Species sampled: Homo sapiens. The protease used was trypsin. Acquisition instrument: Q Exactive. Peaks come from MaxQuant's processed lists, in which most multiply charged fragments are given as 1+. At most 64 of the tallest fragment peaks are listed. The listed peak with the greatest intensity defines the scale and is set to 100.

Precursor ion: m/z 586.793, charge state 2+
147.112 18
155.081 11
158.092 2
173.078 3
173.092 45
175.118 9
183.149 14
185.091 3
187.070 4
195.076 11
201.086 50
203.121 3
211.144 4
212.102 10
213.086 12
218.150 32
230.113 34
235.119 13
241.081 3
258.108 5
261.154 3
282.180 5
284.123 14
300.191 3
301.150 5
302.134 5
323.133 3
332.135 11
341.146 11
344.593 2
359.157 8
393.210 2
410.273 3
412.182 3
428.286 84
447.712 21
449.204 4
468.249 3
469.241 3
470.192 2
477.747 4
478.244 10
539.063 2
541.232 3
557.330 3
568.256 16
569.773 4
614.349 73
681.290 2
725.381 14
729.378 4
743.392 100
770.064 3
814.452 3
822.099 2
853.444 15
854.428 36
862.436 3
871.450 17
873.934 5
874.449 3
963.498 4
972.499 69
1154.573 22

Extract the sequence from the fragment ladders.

Precursor m/z 586.793 at 2+ works out to 1171.571 Da neutral mass.

y series, read from the C-terminus, beginning at water plus a proton (19.018):
y1 147.112: +128.094 = K
y2 218.150: +71.038 = A
y4 428.286: +210.136 = maybe L/I + P; order not shown
y5 557.330: +129.044 = E
y6 614.349: +57.019 = G
y7 743.392: +129.043 = E
y8 871.450: +128.058 = Q
y9 972.499: +101.049 = T
Remainder from the last y ion to MH+: 200.08 = maybe A + E, or C + P; order not shown

b series, N-terminal end first, starting from the mass of a proton (1.007):
b2 201.086: +200.079 = maybe A + E, or C + P; order not shown
b3 302.134: +101.048 = T

Combined: [200.079 Da]TQEGE[210.136 Da]AK. These steps give only the mass of each gap.

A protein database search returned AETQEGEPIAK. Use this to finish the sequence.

The gap of 200.079 is AE, calculated 200.080.
The gap of 210.136 is PI, calculated 210.137.
Calculated mass 1171.572 Da; observed 1171.571 Da.

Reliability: 0.99
Assignments:
147.112	y1
173.092	a2
183.149	int(PI-CO)
187.070	int(EG)
201.086	b2
211.144	int(PI)
212.102	int(TQ-H2O)
218.150	y2
230.113	int(TQ)
258.108	int(QE)
282.180	int(PIA)
284.123	b3-H2O
302.134	b3
341.146	int(ETQ-H2O)
359.157	int(ETQ)
410.273	y4-H2O
412.182	b4-H2O
428.286	y4
477.747	y9-H2O++
478.244	y9-NH3++
557.330	y5
614.349	y6
725.381	y7-H2O
743.392	y7
853.444	y8-H2O
854.428	y8-NH3
871.450	y8
972.499	y9